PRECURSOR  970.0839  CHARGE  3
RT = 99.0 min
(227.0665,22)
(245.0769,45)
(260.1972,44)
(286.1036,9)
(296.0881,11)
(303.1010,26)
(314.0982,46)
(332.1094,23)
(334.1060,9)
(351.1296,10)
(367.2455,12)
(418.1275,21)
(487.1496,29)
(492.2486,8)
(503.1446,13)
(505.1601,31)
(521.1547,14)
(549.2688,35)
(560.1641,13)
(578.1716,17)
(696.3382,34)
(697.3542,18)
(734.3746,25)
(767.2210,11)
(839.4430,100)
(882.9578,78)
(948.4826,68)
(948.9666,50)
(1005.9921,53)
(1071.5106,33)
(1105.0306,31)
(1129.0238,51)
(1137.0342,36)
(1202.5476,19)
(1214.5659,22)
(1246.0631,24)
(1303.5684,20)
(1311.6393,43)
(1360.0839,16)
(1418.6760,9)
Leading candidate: (ac)-MEDSM(ox)DMDMSPLRPQNYLFGCELK
Confidence in the match: very high, 98%
Chemical formula: C122H190N30O42S5; Theoretical neutral mass: 2907.2257 Da; Precursor error: +1.4 ppm; Explained intensity: 77%; Backbone bonds with an ion: 15 of 23; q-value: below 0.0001; Source protein: Nucleophosmin (Npm1, Q61937); Residues: 1-24; Precursor neutral mass: 2907.230 Da; Order not fixed by the main ion series: M1-E2, P11-L12, P14-L18, C21-E22, L23-K24
Annotation:
227.0665 internal-ED-H2O
245.0769 internal-ED
260.1972 y2
303.1010 b2
314.0982 internal-EDS-H2O
332.1094 internal-EDS
334.1060 internal-DMS
367.2455 internal-PLR
418.1275 b3
487.1496 b4-H2O
492.2486 y4
505.1601 b4
549.2688 y5
696.3382 y6
734.3746 y12(2+)
767.2210 b6
839.4430 y14(2+)
882.9578 y15(2+)
948.4826 y16(2+)
1005.9921 y17(2+)
1071.5106 y18(2+)
1129.0238 y19(2+)
1202.5476 y20(2+)
1246.0631 y21(2+)
1303.5684 y22(2+)
1311.6393 y11

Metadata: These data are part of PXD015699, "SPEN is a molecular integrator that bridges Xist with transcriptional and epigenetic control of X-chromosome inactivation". The biological source of the sample is Mus musculus. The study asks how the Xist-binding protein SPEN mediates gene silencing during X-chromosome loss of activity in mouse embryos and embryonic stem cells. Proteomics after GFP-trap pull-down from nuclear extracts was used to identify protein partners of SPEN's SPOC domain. Experimental condition: material: nuclear extract; extract: GFP-trap immunoprecipitate. Protease used: trypsin. Acquired on Q Exactive HF-X with HCD.